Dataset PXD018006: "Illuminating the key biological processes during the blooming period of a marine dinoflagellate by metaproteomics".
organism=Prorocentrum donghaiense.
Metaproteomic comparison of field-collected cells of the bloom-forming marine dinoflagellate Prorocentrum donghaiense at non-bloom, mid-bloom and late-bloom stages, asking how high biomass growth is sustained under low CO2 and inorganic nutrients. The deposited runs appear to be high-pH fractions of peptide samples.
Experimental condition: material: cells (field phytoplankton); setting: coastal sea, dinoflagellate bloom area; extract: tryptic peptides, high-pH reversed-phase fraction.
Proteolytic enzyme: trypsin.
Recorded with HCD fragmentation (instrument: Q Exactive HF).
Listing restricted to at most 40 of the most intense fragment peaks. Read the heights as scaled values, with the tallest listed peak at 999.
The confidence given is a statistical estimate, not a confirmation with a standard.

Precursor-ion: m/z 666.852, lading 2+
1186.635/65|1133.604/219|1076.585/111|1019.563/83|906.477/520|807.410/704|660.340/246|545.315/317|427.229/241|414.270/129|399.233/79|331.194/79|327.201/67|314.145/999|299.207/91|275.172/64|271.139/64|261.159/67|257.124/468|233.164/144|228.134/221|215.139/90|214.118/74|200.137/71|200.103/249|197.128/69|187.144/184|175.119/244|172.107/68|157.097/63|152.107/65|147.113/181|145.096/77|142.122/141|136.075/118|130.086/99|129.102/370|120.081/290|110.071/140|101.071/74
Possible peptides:
1. [Carbamyl]-GVGGLVFDANGKR: strong
Modified residues: carbamylation on the N-terminus
Monoisotopic mass: 1331.6946 Da
Intensity explained: 74%
Backbone bonds with an ion: 8 of 12
Measured neutral mass: 1331.689 Da
Residues whose order the peaks leave open: G1-V2, A9-K12
Fragment annotation: y(1) at 175.119, y(5) at 545.315, y(6) at 660.340, y(7) at 807.410, y(8) at 906.477, y(9) at 1019.563, y(10) at 1076.585, y(11) at 1133.604, b(2) at 200.103, b(3) at 257.124, b(4) at 314.145, b(5) at 427.229, a(2) at 172.107, a(5) at 399.233, int(VG-CO) at 129.102, int(VG) at 157.097, int(VGG) at 214.118, int(GGL) at 228.134, int(VGGL) at 327.201, immonium F at 120.081